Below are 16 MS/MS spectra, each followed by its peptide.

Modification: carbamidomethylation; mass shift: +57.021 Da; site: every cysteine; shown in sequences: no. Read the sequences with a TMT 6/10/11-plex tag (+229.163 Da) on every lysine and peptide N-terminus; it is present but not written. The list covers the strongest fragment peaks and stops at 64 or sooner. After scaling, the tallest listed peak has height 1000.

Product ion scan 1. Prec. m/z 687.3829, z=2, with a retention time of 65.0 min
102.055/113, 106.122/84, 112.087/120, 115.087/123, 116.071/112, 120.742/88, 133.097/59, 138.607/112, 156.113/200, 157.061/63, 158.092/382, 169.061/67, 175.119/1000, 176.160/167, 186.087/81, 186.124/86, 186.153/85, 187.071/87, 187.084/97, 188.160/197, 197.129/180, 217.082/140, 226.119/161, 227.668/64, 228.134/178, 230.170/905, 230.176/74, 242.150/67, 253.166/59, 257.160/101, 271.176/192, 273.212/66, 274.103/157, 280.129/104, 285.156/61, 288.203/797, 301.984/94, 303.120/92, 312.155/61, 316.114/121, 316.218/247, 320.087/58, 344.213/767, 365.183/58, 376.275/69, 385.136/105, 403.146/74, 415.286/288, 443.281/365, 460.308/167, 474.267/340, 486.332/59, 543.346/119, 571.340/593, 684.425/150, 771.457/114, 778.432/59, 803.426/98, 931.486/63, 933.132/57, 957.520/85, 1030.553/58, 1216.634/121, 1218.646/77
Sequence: NVQLSEGEIR
Match probability: 99%
Mods: only the fixed ones | Elemental formula: C55[13C]4H101N16[15N]O20 | Calculated monoisotopic mass: 1372.7513 Da | Cleavages seen: 9 of 9
Peak assignments:
175.119  y1
288.203  y2
474.267  y4
803.426  y7
931.486  y8
1030.553  y9
344.213  b1
443.281  b2
571.340  b3
684.425  b4
771.457  b5
957.520  b7
158.092  y1-NH3
271.176  y2-NH3
316.218  a1
415.286  a2
543.346  a3
169.061  int. EG-H2O
187.071  int. EG
217.082  int. SE
228.134  int. VQ
242.150  int. QL
274.103  int. SEG
316.114  int. EGE
403.146  int. SEGE
102.055  imm(E)
112.087  imm(R-NH3)
230.170  cleaved tag

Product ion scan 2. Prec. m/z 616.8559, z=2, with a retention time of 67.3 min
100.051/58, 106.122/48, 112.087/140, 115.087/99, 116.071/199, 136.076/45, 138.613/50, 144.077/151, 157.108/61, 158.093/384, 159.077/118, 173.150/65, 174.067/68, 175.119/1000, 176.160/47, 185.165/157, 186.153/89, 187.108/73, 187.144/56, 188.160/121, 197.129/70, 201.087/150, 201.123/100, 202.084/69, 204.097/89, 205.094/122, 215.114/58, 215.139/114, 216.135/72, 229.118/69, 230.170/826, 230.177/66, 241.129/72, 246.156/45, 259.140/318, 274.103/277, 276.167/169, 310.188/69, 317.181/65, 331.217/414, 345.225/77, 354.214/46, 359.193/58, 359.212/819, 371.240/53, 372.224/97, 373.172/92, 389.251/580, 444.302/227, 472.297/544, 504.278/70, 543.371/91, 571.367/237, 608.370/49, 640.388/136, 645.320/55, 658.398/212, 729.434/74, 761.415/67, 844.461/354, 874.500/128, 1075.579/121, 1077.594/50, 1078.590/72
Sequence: EIVSADLTR
Match probability: 99%
Mods: only the fixed ones | Elemental formula: C50[13C]4H94N13[15N]O18 | Calculated monoisotopic mass: 1231.6975 Da | Cleavages seen: 8 of 8 | Protein: DNA primase large subunit (Prim2, Q9VPH2) | Location: 75-83
Peak assignments:
175.119  y1
276.167  y2
389.251  y3
504.278  y4
761.415  y7
874.500  y8
359.212  b1
472.297  b2
571.367  b3
658.398  b4
729.434  b5
844.461  b6
157.108  y1-H2O
158.093  y1-NH3
259.140  y2-NH3
371.240  y3-H2O
372.224  y3-NH3
645.320  y6-NH3
640.388  b4-H2O
331.217  a1
444.302  a2
543.371  a3
159.077  int. SA
187.108  int. VS
187.144  int. LT-CO
197.129  int. LT-H2O
201.123  int. DL-CO
215.139  int. LT
229.118  int. DL
274.103  int. SAD
373.172  int. VSAD
112.087  imm(R-NH3)
230.170  cleaved tag

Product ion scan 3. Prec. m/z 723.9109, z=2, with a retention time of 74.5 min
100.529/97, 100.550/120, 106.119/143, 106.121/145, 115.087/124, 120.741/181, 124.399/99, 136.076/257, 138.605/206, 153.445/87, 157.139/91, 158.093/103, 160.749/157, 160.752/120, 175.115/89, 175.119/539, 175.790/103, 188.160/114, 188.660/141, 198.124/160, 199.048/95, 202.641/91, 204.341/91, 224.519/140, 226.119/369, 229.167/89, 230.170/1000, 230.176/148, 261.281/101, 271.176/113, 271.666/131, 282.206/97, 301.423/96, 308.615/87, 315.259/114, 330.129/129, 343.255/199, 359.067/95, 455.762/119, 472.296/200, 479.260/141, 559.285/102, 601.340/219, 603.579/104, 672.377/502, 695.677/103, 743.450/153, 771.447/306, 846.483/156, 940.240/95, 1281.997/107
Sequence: LEEAVYPQIR
Match probability: 99%
Mods: only the fixed ones | Elemental formula: C63[13C]4H108N15[15N]O19 | Calculated monoisotopic mass: 1445.8081 Da | Cleavages seen: 6 of 9 | Protein: Septin-interacting protein 1 (sip1, Q9Y103) | Location: 581-590
Peak assignments:
175.119  y1
846.483  y7
343.255  b1
472.296  b2
601.340  b3
672.377  b4
771.447  b5
158.093  y1-NH3
271.176  y2-NH3
479.260  y8-H2O(2+)
315.259  a1
743.450  a5
330.129  int. EEA
136.076  imm(Y)
230.170  cleaved tag

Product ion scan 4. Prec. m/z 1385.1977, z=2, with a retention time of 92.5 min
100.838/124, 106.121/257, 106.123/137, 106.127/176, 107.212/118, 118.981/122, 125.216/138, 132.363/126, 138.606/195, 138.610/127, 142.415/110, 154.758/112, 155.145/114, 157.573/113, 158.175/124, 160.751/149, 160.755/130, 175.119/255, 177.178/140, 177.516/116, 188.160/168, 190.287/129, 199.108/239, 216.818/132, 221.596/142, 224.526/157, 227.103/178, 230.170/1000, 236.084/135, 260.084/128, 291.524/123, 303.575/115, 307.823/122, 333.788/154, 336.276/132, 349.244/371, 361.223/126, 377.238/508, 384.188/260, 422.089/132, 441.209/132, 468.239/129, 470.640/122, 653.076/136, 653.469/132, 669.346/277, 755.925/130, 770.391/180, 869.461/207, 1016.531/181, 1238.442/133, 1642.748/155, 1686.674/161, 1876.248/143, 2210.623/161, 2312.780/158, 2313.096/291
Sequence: FYETVFLAEDLQPEENITPER
Match probability: 90%
Mods: only the fixed ones | Elemental formula: C123[13C]4H190N27[15N]O41 | Calculated monoisotopic mass: 2768.3748 Da | Cleavages seen: 6 of 20 | Protein: LD20590p (vers, Q9VTT2) | Location: 62-82
Peak assignments:
175.119  y1
377.238  b1
669.346  b3
770.391  b4
869.461  b5
1016.531  b6
384.188  y3-NH3
349.244  a1
230.170  cleaved tag

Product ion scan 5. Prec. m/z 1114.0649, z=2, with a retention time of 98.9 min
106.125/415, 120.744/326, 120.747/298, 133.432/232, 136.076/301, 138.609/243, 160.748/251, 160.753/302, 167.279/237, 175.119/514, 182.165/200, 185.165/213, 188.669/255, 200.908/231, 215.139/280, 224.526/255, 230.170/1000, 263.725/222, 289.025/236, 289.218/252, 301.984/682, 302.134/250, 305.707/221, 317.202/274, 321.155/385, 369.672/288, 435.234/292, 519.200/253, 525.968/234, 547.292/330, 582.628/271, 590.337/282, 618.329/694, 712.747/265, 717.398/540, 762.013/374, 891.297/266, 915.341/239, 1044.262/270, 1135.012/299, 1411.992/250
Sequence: STEAVMMTLEVLEEPYR
Match probability: 90%
Mods: only the fixed ones | Elemental formula: C94[13C]4H160N21[15N]O32S2 | Calculated monoisotopic mass: 2226.1115 Da | Cleavages seen: 6 of 16 | Protein: 26S proteasome non-ATPase regulatory subunit 2 (Rpn1, Q9VW54) | Location: 573-589
Peak assignments:
175.119  y1
435.234  y3
317.202  b1
547.292  b3
618.329  b4
717.398  b5
321.155  y2-NH3
590.337  a4
302.134  int. TEA
136.076  imm(Y)
230.170  cleaved tag

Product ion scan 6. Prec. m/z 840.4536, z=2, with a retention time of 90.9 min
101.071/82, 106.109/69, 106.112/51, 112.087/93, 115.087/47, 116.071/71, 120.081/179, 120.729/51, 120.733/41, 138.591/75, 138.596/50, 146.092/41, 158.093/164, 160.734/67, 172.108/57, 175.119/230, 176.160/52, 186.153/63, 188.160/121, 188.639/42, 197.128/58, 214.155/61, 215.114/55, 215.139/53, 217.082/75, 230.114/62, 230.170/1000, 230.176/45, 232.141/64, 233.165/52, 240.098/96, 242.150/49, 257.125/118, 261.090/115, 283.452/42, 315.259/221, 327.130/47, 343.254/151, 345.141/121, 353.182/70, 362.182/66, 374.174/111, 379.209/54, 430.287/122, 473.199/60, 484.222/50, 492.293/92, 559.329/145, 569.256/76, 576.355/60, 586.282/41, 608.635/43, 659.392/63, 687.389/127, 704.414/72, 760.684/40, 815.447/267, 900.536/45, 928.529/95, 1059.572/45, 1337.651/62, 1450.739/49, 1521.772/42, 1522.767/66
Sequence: ISEQQLMEIFGR
Match probability: 99%
Mods: only the fixed ones | Elemental formula: C71[13C]4H123N18[15N]O22S | Calculated monoisotopic mass: 1678.8915 Da | Cleavages seen: 11 of 11 | Protein: LD23810p (CG9346, Q7K0X5) | Location: 227-238
Peak assignments:
175.119  y1
232.141  y2
379.209  y3
492.293  y4
1337.651  y11
343.254  b1
430.287  b2
559.329  b3
687.389  b4
815.447  b5
928.529  b6
1059.572  b7
158.093  y1-NH3
215.114  y2-NH3
362.182  y3-NH3
315.259  a1
659.392  a4
900.536  a6
327.130  int. SEQ-H2O
345.141  int. SEQ
374.174  int. LME
473.199  int. SEQQ
101.071  imm(Q)
112.087  imm(R-NH3)
120.081  imm(F)
230.170  cleaved tag

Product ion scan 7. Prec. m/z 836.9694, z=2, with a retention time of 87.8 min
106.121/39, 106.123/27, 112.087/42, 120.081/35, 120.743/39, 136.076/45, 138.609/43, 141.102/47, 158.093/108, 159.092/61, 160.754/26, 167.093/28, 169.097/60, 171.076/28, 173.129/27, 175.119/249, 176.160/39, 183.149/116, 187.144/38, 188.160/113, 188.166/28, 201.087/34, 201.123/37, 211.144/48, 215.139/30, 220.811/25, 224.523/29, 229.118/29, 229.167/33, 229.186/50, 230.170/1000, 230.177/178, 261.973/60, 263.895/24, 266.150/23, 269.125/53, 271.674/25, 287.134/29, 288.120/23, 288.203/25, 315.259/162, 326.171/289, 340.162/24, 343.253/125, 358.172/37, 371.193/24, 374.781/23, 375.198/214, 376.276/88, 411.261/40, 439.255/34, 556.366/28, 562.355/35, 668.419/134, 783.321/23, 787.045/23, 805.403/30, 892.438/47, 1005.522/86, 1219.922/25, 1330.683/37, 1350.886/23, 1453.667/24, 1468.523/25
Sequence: LPLDLSTLTDAER
Match probability: 99%
Mods: only the fixed ones | Elemental formula: C70[13C]4H126N17[15N]O25 | Calculated monoisotopic mass: 1671.9246 Da | Cleavages seen: 6 of 12 | Protein: Large ribosomal subunit protein mL55 (mRpL55, Q9VE04) | Location: 60-72
Peak assignments:
175.119  y1
375.198  y3
805.403  y7
892.438  y8
1005.522  y9
1330.683  y12
343.253  b1
668.419  b4
158.093  y1-NH3
287.134  y2-NH3
358.172  y3-NH3
315.259  a1
288.120  int. TDA
326.171  int. PLD
439.255  int. PLDL
112.087  imm(R-NH3)
230.170  cleaved tag

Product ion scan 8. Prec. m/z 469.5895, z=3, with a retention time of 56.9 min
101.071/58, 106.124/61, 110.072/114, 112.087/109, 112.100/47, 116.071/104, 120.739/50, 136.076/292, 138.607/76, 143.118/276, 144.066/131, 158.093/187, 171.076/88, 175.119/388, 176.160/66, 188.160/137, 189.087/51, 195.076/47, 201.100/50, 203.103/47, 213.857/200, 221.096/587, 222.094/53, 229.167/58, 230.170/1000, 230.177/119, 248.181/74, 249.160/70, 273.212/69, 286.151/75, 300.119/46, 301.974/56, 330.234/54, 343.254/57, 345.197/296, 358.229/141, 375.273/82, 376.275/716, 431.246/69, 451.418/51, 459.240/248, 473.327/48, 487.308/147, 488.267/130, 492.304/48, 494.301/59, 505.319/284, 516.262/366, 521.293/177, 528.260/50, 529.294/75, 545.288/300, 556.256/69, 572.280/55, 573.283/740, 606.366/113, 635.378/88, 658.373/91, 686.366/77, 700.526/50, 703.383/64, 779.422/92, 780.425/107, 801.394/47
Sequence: DNGGIDTEK
Match probability: 99%
Mods: only the fixed ones | Elemental formula: C53[13C]8H101N13[15N]2O22 | Calculated monoisotopic mass: 1405.7455 Da | Cleavages seen: 8 of 8
Peak assignments:
376.275  y1
505.319  y2
606.366  y3
345.197  b1
459.240  b2
516.262  b3
573.283  b4
686.366  b5
801.394  b6
487.308  y2-H2O
703.383  y4-H2O
556.256  b4-NH3
431.246  a2
488.267  a3
545.288  a4
658.373  a5
230.170  cleaved tag

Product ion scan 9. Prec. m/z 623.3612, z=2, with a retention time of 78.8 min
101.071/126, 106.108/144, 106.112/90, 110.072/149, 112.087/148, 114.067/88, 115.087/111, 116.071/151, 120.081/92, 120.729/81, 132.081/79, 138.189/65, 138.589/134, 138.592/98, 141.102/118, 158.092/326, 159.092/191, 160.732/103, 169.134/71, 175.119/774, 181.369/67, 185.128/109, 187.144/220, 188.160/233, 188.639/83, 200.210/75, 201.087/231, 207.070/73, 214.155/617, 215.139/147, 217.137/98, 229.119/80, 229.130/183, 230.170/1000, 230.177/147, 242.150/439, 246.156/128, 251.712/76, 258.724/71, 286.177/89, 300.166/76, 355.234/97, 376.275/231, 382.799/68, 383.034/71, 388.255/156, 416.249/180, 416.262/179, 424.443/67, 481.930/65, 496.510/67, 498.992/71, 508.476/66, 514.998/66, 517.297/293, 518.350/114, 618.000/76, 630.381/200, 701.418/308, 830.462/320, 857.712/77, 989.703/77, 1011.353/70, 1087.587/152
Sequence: WTLAEVAAR
Match probability: 99%
Mods: only the fixed ones | Elemental formula: C54[13C]4H93N14[15N]O15 | Calculated monoisotopic mass: 1244.7080 Da | Cleavages seen: 7 of 8
Peak assignments:
175.119  y1
246.156  y2
416.262  y4
416.249  b1
517.297  b2
630.381  b3
701.418  b4
830.462  b5
158.092  y1-NH3
229.130  y2-NH3
300.166  y3-NH3
388.255  a1
242.150  int. VAA
286.177  int. TLA
112.087  imm(R-NH3)
159.092  imm(W)
230.170  cleaved tag

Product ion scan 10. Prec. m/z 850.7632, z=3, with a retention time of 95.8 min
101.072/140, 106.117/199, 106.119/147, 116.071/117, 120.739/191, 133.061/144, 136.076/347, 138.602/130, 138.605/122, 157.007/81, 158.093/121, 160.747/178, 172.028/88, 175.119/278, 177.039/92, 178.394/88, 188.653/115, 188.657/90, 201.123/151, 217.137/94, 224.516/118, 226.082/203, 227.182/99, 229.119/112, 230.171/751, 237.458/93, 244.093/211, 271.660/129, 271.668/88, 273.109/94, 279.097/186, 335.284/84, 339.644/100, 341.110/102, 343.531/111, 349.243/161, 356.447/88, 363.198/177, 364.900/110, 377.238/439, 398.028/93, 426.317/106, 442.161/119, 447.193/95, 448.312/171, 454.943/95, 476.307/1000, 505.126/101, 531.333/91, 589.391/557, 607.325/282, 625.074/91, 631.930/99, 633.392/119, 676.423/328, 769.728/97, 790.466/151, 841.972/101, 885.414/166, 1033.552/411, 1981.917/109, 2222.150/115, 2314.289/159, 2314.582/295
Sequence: FVLSNQDLIDQYYDMLSTR
Match probability: 99%
Mods: only the fixed ones | Elemental formula: C111[13C]4H177N26[15N]O36S | Calculated monoisotopic mass: 2549.2675 Da | Cleavages seen: 10 of 18
Peak assignments:
175.119  y1
363.198  y3
607.325  y5
885.414  y7
377.238  b1
476.307  b2
589.391  b3
676.423  b4
790.466  b5
1033.552  b7
158.093  y1-NH3
349.243  a1
448.312  a2
201.123  int. LS
229.119  int. DL
244.093  int. QD
279.097  int. YD
442.161  int. YYD
447.193  int. DMLS
101.072  imm(Q)
136.076  imm(Y)
230.171  cleaved tag

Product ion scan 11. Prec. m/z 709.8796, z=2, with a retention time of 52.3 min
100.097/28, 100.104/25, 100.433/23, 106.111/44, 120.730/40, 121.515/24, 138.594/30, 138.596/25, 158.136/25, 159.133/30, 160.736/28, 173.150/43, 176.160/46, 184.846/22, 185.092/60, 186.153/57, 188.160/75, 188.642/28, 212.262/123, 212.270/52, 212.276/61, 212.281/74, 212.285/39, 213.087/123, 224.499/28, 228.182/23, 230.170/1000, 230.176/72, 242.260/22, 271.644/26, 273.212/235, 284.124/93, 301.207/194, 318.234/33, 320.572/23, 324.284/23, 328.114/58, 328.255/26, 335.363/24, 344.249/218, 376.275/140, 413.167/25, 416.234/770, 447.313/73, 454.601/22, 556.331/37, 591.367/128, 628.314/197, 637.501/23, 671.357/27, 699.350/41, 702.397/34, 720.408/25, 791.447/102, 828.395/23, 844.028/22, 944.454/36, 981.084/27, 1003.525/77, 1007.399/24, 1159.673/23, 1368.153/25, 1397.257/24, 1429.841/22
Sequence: ADPDAEGSAK
Match probability: 99%
Mods: only the fixed ones | Elemental formula: C54[13C]8H101N13[15N]2O22 | Calculated monoisotopic mass: 1417.7455 Da | Cleavages seen: 7 of 9
Peak assignments:
376.275  y1
447.313  y2
591.367  y4
720.408  y5
791.447  y6
1003.525  y8
301.207  b1
416.234  b2
628.314  b4
699.350  b5
828.395  b6
702.397  y5-H2O
273.212  a1
671.357  a5
284.124  int. PDA
328.114  int. DPD
413.167  int. PDAE
230.170  cleaved tag

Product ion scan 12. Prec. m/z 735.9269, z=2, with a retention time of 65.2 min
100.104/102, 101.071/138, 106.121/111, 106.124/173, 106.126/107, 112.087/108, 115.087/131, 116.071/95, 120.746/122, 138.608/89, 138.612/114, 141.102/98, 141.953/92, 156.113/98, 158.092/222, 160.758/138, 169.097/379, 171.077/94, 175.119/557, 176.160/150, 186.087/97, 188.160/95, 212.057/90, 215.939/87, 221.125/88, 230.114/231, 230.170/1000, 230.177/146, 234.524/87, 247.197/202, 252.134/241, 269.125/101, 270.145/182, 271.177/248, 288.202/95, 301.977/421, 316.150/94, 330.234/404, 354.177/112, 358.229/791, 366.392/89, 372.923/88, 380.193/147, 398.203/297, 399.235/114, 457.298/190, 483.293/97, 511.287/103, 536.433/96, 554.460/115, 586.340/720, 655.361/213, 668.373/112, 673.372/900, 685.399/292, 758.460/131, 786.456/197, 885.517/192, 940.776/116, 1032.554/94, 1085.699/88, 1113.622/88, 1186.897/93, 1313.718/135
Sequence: QVESIPATQIR
Match probability: 99%
Mods: only the fixed ones | Elemental formula: C61[13C]4H112N17[15N]O20 | Calculated monoisotopic mass: 1469.8405 Da | Cleavages seen: 7 of 10 | Protein: Metastasis-associated protein MTA3 (MTA1-like, A0A0B4KG70) | Location: 178-188
Peak assignments:
175.119  y1
288.202  y2
685.399  y6
885.517  y8
1113.622  y10
358.229  b1
457.298  b2
586.340  b3
673.372  b4
786.456  b5
158.092  y1-NH3
271.177  y2-NH3
399.235  y3-NH3
668.373  y6-NH3
655.361  b4-H2O
330.234  a1
758.460  a5
141.102  int. PA-CO
169.097  int. PA
230.114  int. TQ
252.134  int. PAT-H2O
270.145  int. PAT
316.150  int. VES
398.203  int. PATQ
511.287  int. PATQI
101.071  imm(Q)
112.087  imm(R-NH3)
230.170  cleaved tag

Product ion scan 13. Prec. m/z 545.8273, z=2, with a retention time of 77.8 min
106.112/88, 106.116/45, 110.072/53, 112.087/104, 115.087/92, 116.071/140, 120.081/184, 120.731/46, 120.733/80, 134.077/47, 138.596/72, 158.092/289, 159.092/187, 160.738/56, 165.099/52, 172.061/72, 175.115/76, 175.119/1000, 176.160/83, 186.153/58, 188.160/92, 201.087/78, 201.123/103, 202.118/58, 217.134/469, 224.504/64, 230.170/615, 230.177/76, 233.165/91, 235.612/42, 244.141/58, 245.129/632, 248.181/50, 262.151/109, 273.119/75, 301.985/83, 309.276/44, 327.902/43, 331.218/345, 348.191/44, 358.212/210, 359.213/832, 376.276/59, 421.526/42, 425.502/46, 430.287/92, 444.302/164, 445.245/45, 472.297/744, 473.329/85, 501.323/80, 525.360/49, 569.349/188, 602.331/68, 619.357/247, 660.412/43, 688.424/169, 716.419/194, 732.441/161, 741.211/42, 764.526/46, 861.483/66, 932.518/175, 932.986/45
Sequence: EIPFISR
Match probability: 98%
Mods: only the fixed ones | Elemental formula: C48[13C]4H84N11[15N]O13 | Calculated monoisotopic mass: 1089.6385 Da | Cleavages seen: 6 of 6 | Protein: Integrator complex subunit 8 (IntS8, A1ZAK1) | Location: 377-383
Peak assignments:
175.119  y1
262.151  y2
619.357  y5
732.441  y6
359.213  b1
472.297  b2
569.349  b3
716.419  b4
158.092  y1-NH3
244.141  y2-H2O
358.212  y3-NH3
602.331  y5-NH3
331.218  a1
444.302  a2
688.424  a4
201.123  int. IS
217.134  int. PF-CO
245.129  int. PF
348.191  int. FIS
445.245  int. PFIS
112.087  imm(R-NH3)
120.081  imm(F)
230.170  cleaved tag

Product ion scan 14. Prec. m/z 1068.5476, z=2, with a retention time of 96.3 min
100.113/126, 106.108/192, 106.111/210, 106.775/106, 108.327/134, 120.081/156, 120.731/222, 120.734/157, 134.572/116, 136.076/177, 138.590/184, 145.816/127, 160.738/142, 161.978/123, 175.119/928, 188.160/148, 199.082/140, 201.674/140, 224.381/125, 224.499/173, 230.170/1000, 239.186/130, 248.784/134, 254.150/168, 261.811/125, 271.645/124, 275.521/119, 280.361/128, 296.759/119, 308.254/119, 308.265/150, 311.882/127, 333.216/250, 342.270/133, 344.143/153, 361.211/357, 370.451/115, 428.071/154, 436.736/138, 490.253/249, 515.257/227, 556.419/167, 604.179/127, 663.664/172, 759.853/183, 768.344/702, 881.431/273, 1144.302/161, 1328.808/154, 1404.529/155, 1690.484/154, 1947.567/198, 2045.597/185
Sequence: MEYDLLASLIQDQPDR
Match probability: 90%
Mods: only the fixed ones | Elemental formula: C90[13C]4H151N22[15N]O31S | Calculated monoisotopic mass: 2135.0772 Da | Cleavages seen: 6 of 15 | Protein: THO complex protein 7 (thoc7, Q8IRJ8) | Location: 133-148
Peak assignments:
175.119  y1
515.257  y4
361.211  b1
490.253  b2
768.344  b4
881.431  b5
333.216  a1
136.076  imm(Y)
230.170  cleaved tag

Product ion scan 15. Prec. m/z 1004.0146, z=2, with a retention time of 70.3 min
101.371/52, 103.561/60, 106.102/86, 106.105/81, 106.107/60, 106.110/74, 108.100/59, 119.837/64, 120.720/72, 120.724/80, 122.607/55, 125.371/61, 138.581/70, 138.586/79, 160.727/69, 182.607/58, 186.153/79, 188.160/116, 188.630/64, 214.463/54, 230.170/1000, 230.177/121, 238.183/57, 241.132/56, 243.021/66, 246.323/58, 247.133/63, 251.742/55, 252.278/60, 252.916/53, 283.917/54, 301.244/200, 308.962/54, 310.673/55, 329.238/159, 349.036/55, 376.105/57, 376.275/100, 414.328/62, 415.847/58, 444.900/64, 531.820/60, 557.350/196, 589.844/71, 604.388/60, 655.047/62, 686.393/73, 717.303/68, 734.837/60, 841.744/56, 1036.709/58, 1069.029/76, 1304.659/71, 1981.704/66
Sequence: VLDEATADDDEVEK
Match probability: 90%
Mods: only the fixed ones | Elemental formula: C79[13C]8H141N17[15N]2O34 | Calculated monoisotopic mass: 2006.0097 Da | Cleavages seen: 5 of 13
Peak assignments:
376.275  y1
604.388  y3
329.238  b1
557.350  b3
686.393  b4
301.244  a1
414.328  a2
230.170  cleaved tag

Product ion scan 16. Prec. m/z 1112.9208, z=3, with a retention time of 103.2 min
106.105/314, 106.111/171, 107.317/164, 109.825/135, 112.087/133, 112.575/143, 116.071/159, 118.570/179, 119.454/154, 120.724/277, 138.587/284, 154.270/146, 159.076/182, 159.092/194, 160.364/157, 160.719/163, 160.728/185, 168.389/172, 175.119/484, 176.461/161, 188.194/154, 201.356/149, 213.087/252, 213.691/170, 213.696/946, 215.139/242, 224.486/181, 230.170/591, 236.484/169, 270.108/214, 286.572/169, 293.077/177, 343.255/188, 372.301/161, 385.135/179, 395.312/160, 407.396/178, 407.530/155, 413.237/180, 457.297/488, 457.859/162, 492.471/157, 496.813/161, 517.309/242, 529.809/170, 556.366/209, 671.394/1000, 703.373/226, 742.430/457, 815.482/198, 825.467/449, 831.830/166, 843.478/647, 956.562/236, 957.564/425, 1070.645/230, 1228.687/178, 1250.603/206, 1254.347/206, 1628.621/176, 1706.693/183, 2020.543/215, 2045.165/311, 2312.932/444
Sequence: LNVDATIIELDGNPDGNEIQAVLGEITGAR
Match probability: 90%
Mods: only the fixed ones | Elemental formula: C140[13C]4H239N38[15N]O51 | Calculated monoisotopic mass: 3335.7412 Da | Cleavages seen: 10 of 29 | Protein: Glutaredoxin-2, mitochondrial (Grx1, Q9VVT6) | Location: 53-82
Peak assignments:
175.119  y1
517.309  y5
703.373  y7
343.255  b1
457.297  b2
556.366  b3
671.394  b4
742.430  b5
843.478  b6
956.562  b7
825.467  b6-H2O
815.482  a6
270.108  int. PDG
413.237  int. LGEI
112.087  imm(R-NH3)
230.170  cleaved tag

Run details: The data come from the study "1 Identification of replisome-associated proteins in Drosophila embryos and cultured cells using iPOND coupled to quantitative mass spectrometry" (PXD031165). The biological source of the sample is Drosophila melanogaster. Conditions of this sample: material: whole embryos; time: 3-5 h after egg laying (post-MZT); extract: iPOND streptavidin pull-down of EdU-labelled nascent chromatin; multiplexed conditions: EdU pulse and thymidine chase replicates. For digestion, trypsin was used. Fragmented using HCD.